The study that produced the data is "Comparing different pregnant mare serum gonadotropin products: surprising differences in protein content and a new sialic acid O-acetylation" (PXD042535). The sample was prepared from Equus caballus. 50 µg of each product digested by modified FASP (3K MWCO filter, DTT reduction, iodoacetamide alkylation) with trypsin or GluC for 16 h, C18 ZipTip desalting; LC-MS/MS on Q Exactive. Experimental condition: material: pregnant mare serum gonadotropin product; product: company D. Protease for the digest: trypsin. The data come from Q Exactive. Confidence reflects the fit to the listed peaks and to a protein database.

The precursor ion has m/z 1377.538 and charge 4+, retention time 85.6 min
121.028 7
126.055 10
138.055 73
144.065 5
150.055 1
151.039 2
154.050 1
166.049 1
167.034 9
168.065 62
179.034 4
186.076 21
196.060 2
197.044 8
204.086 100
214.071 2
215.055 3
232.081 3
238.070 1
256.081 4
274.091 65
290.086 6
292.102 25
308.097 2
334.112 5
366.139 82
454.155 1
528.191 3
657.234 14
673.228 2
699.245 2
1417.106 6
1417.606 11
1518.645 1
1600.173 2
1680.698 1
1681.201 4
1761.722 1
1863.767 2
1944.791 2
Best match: no reliable match